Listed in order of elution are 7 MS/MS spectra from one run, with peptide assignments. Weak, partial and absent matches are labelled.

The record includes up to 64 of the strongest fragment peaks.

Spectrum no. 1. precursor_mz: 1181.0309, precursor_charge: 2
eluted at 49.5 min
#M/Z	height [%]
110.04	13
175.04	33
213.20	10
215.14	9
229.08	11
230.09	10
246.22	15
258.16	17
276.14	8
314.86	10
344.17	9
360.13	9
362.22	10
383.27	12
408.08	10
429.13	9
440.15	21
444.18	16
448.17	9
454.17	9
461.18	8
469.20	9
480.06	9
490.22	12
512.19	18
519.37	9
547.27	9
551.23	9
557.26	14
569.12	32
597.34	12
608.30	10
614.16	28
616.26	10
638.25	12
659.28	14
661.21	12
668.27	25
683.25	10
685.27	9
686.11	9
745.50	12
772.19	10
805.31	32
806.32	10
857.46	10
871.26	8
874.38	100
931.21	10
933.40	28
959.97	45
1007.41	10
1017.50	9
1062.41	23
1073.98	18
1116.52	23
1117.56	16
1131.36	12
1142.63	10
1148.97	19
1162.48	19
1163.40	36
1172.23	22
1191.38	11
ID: VDLDGNPC(cam)GELEEQHVEH(cam)AR, 0.60; or VDLDGNPC(cam)GELEEQHVE(cam)HAR, 0.10; or anything else, 0.30
The doubt is over which residue is modified.
Peak annotations under the best match: 110.04 = H immonium; 175.04 = y1; 215.14 = b2; 229.08 = y2-NH3; 246.22 = y2; 440.15 = y3; 551.23 = y4-H2O; 569.12 = y4; 614.16 = b6; 668.27 = y5; 683.25 = a7; 805.31 = y6; 806.32 = y6 iso1; 871.26 = b8; 874.38 = y14++; 933.40 = y7; 959.97 = y16++; 1017.50 = y17++; 1062.41 = y8; 1073.98 = y18++; 1172.23 = parent-H2O++; 1191.38 = y9

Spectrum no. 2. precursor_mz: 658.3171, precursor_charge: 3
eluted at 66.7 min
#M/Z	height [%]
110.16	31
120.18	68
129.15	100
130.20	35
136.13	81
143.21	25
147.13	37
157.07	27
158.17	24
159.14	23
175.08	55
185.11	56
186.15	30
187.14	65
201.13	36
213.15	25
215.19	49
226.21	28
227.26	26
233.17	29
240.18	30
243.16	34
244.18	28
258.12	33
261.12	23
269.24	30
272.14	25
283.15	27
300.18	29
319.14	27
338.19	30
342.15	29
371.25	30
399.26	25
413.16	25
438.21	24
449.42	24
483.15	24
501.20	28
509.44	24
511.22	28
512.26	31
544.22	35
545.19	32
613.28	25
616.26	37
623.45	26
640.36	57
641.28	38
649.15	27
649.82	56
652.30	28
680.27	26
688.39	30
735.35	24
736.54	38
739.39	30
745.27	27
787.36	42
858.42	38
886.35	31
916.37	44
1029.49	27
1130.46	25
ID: TLVTNSYIEGDVDM(ox)VSGR selected as M+1, 0.75; or anything else, 0.25
Peak annotations: 136.13 = Y immonium; 157.07 = y1-H2O; 175.08 = y1; 187.14 = a2; 215.19 = b2; 283.15 = y5++; 319.14 = y3; 501.20 = a5; 511.22 = b9++ or b5-H2O; 616.26 = b6; 652.30 = parent-H2O+++; 680.27 = y6

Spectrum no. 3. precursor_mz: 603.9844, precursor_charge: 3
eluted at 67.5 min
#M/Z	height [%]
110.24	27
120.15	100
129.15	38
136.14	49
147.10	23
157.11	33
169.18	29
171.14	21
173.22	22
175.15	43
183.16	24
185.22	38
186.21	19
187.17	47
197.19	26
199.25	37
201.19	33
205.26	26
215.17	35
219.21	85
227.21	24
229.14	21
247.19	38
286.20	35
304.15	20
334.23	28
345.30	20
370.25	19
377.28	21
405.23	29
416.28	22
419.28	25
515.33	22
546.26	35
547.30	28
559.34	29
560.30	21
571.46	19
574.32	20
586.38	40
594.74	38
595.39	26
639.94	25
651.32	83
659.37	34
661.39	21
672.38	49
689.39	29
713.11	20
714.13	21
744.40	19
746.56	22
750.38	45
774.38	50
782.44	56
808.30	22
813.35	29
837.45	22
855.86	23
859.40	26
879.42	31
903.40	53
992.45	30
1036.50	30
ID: VFADVLETK(cam)VPSYER, 0.75; or anything else, 0.25
Peak annotations: 120.15 = F immonium; 136.14 = Y immonium; 157.11 = y1-H2O; 175.15 = y1; 219.21 = a2; 229.14 = b2-H2O; 247.19 = b2; 304.15 = y2; 405.23 = a4; 574.32 = y9-H2O++; 639.94 = y10++; 651.32 = y5; 672.38 = b12++; 689.39 = y11++; 750.38 = y6; 774.38 = b7; 782.44 = y13++; 855.86 = y14++; 1036.50 = y8

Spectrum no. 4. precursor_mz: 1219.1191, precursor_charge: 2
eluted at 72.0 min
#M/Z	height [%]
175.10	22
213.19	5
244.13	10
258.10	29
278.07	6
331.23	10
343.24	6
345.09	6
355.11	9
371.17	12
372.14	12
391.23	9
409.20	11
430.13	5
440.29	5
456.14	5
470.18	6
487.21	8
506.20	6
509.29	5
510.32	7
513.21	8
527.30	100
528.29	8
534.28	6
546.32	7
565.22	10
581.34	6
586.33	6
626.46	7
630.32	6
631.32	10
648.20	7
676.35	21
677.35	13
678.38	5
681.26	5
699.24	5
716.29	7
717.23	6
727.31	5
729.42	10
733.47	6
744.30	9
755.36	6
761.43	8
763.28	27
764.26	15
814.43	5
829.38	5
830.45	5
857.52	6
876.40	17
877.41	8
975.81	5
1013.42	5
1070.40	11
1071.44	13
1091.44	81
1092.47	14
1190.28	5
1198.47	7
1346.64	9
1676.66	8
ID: TGVLYNIN(deam)GQWVPHQSDPVGVR, 0.95
Error: +2.1 ppm | Bonds covered: 13 of 21 | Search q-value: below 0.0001
Peak annotations: 175.10 = y1; 258.10 = b3; 331.23 = y3; 343.24 = a4; 371.17 = b4; 430.13 = y4; 506.20 = a5; 509.29 = y5-H2O; 510.32 = y5-NH3; 527.30 = y5; 528.29 = y5 iso1; 534.28 = b5; 630.32 = b6-H2O; 631.32 = b6-NH3; 648.20 = b6; 729.42 = y7; 733.47 = a7; 744.30 = b7-NH3; 761.43 = b7; 857.52 = y8; 876.40 = b8; 877.41 = b8 iso1; 1091.44 = y10; 1092.47 = y10 iso1; 1346.64 = b12; 1676.66 = y15

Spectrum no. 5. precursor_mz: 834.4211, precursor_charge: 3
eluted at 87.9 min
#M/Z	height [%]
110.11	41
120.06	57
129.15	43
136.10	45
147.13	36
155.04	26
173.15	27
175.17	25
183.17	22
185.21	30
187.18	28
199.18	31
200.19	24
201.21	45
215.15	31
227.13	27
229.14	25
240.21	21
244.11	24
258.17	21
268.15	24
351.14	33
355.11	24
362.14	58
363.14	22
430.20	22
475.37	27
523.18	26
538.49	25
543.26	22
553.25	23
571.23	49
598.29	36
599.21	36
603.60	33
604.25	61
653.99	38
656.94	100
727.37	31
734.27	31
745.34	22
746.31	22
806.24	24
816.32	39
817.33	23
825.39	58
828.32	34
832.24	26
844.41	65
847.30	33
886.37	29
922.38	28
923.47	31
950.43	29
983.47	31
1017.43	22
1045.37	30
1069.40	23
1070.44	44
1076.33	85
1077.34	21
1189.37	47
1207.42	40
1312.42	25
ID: no reliable match

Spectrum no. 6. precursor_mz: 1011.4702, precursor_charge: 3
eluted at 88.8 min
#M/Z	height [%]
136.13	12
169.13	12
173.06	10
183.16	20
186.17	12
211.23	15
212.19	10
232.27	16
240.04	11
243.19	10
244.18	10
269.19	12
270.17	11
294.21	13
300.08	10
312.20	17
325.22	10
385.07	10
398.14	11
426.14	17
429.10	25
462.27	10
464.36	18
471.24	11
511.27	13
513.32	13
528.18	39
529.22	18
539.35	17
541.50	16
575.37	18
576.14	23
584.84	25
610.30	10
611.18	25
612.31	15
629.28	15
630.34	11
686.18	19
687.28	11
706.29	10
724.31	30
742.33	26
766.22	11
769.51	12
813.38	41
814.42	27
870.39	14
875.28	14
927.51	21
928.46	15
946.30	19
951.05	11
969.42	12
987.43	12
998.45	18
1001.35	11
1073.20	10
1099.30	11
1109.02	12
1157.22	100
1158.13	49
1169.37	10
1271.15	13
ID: unknown

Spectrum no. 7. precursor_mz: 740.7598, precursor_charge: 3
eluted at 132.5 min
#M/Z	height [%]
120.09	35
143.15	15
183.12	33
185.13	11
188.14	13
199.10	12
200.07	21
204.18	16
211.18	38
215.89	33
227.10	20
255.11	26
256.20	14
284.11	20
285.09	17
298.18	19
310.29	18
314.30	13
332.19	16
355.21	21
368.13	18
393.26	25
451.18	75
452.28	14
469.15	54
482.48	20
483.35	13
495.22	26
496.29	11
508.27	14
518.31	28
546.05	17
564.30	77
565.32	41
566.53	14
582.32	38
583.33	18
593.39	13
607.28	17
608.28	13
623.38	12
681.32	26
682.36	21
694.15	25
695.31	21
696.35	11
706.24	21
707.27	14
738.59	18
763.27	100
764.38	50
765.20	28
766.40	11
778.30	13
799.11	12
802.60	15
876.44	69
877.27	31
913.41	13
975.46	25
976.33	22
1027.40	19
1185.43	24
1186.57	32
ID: (+26)-IDLTIVGPEAPLVIGVVDAFR, 0.90
Error: +0.5 ppm | Bonds covered: 13 of 20 | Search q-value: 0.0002
Peak annotations: 120.09 = F immonium; 227.10 = a2; 255.11 = b2; 368.13 = b3; 393.26 = y3; 451.18 = b4-H2O; 452.28 = b4-H2O iso1; 469.15 = b4; 508.27 = y4; 518.31 = b10++; 564.30 = b5-H2O; 582.32 = b5; 583.33 = b5 iso1; 593.39 = y11++; 607.28 = y5; 623.38 = b12++; 681.32 = b6; 706.24 = y6; 763.27 = y7; 764.38 = y7 iso1; 876.44 = y8; 877.27 = y8 iso1; 975.46 = y9; 1185.43 = y11

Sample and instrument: Sample organism: Salmonella phage SPN3US. Conditions of this sample: material: cells; medium: M9CA medium with glucose. Digestion was done with trypsin. The instrument was Orbitrap Fusion Lumos. MS2 resolution: low (0.5 m/z tolerance).